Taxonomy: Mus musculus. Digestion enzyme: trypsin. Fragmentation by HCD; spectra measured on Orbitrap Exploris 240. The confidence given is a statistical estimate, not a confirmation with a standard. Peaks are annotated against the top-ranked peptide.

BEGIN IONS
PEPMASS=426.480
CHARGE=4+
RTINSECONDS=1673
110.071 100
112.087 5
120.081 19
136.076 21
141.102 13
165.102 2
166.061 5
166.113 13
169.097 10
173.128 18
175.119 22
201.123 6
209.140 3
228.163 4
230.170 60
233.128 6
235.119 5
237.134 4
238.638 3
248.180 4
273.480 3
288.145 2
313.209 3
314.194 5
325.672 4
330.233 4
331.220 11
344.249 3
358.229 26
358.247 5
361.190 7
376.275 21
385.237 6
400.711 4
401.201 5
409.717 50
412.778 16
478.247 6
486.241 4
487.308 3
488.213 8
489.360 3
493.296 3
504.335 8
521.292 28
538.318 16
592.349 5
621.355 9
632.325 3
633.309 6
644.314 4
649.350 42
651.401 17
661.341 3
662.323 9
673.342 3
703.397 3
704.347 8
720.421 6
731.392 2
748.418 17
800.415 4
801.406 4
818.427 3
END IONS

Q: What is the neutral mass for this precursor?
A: The neutral mass is 1701.891 Da, from (m/z − 1.00728) × 4.

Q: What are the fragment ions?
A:
175.119,y(1)
331.220,y(2)
166.113,y(2) 2+
325.672,y(5) 2+
361.190,y(6) 2+
818.427,y(7)
409.717,y(7) 2+
273.480,y(7) 3+
478.247,y(8) 2+
673.342,y(11) 2+
358.229,b(1)
521.292,b(2)
649.350,b(3)
748.418,b(4)
313.209,y(2)-H2O
314.194,y(2)-NH3
486.241,y(4)-NH3
633.309,y(5)-NH3
704.347,y(6)-NH3
800.415,y(7)-H2O
801.406,y(7)-NH3
400.711,y(7)-H2O 2+
401.201,y(7)-NH3 2+
632.325,b(3)-NH3
731.392,b(4)-NH3
330.233,a(1)
493.296,a(2)
621.355,a(3)
720.421,a(4)
141.102,internal PA-CO
169.097,internal PA
209.140,internal VH-CO
235.119,internal HP
237.134,internal VH
488.213,internal PAFGD
644.314,internal PAFGDR
110.071,immonium H
112.087,immonium R-NH3
120.081,immonium F
136.076,immonium Y
230.170,whole tag

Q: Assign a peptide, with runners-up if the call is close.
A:
#1 (+229.16)-QYQVHPAFGDRR	confident, 99%

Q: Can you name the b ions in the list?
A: b1, b2, b3 and b4.

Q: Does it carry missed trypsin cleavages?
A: 1 missed: after R11.

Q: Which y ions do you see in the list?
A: y1, y2, y5, y6, y7, y8 and y11.

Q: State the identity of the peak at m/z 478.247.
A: The annotation at m/z 478.247 is y(8) 2+, which stands for the last 8 residues (HPAFGDRR), charge 2+.